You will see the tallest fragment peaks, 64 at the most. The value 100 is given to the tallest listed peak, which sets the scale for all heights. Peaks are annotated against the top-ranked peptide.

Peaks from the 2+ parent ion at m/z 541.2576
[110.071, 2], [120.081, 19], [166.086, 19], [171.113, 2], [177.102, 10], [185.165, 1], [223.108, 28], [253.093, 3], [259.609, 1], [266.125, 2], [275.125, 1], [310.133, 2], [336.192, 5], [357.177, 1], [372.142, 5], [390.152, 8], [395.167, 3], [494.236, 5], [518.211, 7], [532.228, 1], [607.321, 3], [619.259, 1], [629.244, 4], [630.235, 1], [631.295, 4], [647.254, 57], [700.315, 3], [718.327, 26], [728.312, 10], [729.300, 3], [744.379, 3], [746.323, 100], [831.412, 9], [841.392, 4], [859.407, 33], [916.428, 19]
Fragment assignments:
y1+ +F: 166.086
y2+ +G: 223.108
y3+ +I: 336.192
b2+ +DH: 253.093
b3+ +H: 390.152
b4+ +Q: 518.211
b4++: 259.609
b5+ +E: 647.254
b6+ +V: 746.323
b7+ +I: 859.407
b8+ +G: 916.428
b3-H2O+: 372.142
b5-H2O+: 629.244
b6-H2O+: 728.312
b6-NH3+: 729.300
b7-H2O+: 841.392
a5+: 619.259
a6+: 718.327
a7+: 831.412
internal IG: 171.113
internal HQ: 266.125
internal HH: 275.125
internal QEV: 357.177
internal HQE: 395.167
internal HQEV: 494.236
internal HHQE: 532.228
Imm-H: 110.071
Imm-F: 120.081
First choice: DHHQEVIGF [very high]
Chemical formula: C48H68N14O15 | Calculated monoisotopic mass: 1080.4989 Da | Intensity explained: 93% | Bond coverage: 7 of 8 | Source protein: Constitutive coactivator of PPAR-gamma-like protein 1 (FAM120A, Q9NZB2) | Residues: 165-173 | Protein's organism: Homo sapiens

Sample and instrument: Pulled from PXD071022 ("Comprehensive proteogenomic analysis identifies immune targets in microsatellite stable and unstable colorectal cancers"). Material from Homo sapiens was analysed. Experimental condition: material: primary tumor tissue (colon); clinical group: colorectal adenocarcinoma; extract: HLA class I peptides (W6/32 immunoprecipitation). Digestion enzyme: none used. Spectra were acquired on Orbitrap Ascend.